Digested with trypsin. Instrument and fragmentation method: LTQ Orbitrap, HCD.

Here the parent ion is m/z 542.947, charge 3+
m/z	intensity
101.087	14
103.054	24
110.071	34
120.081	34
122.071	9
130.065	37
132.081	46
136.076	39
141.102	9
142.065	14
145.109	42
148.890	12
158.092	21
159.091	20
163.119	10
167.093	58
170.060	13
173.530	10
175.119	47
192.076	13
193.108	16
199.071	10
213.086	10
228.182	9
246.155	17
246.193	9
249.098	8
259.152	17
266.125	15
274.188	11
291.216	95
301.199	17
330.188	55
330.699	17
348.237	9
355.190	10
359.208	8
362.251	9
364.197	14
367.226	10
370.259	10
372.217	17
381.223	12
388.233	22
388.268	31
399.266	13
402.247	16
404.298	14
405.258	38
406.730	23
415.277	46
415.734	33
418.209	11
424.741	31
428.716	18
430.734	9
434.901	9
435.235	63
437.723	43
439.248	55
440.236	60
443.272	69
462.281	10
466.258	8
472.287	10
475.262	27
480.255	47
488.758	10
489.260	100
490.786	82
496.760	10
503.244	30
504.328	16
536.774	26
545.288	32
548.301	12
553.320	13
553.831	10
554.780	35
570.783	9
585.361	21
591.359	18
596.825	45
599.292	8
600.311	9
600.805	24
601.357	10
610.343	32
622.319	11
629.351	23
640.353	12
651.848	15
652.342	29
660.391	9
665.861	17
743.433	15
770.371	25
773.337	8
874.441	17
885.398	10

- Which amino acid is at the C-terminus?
  Arginine, R.

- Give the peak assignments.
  {"443.272": "b3", "440.236": "y3", "330.188": "b2", "175.119": "y1", "415.277": "a3", "145.109": "tag ion", "110.071": "immonium H", "610.343": "y5", "770.371": "y6", "629.351": "b4", "158.092": "y1-NH3", "159.091": "immonium W", "259.152": "b1", "246.155": "y2", "553.320": "y4", "885.398": "y7", "601.357": "a4"}

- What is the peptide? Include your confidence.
  [iTRAQ4plex]-NAIWIDC[Carbamidomethyl]GIH[Carbamidomethyl]AR
Match confidence: good, 90%

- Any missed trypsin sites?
  No missed sites.

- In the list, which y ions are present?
  y1, y2, y3, y4, y5, y6 and y7.

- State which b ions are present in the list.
  b1, b2, b3 and b4.